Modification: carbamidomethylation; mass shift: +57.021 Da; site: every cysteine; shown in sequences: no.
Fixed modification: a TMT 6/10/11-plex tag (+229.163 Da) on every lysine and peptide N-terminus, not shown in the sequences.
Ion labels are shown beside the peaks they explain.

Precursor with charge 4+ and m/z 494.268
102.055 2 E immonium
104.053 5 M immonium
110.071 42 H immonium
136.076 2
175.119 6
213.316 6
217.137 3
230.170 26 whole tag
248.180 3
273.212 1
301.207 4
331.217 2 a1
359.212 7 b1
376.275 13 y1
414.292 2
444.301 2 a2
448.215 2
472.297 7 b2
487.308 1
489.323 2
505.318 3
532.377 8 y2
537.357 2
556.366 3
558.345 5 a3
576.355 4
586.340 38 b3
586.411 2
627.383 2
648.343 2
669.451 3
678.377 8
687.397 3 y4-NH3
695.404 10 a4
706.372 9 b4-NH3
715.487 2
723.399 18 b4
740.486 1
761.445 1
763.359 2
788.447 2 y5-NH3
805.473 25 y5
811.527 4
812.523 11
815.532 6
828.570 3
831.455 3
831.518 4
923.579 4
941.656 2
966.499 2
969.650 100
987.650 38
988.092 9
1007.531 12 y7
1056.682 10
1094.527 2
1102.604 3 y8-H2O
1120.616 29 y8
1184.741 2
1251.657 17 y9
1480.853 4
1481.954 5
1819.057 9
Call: ELNHMLSDTGN[Deamidated]RK (prob. 0.95)
Modifications: deamidation on N11
Formula: C77[13C]8H142N22[15N]2O27S
Calculated monoisotopic mass: 1973.0406 Da
Bond coverage: 9 of 12
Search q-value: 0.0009
Protein match: Protein S100-A16 (S100A16, Q96FQ6)
Protein's organism: Homo sapiens
Stretches of unproven order: S7-D8, T9-N11

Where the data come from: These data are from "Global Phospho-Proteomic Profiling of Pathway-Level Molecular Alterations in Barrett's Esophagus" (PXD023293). The sample analysed here came from Homo sapiens. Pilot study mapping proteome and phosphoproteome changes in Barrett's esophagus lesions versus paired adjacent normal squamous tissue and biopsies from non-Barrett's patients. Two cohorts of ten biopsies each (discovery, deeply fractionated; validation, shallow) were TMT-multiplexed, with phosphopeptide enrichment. The sample: material: esophageal biopsy; multiplexed: Barrett's esophagus, paired adjacent normal and non-Barrett's control biopsies. The peptides result from digestion with trypsin. MS/MS acquired on Q Exactive HF-X. Multiply charged fragments may be listed at their singly charged m/z, since the data were charge-deconvoluted.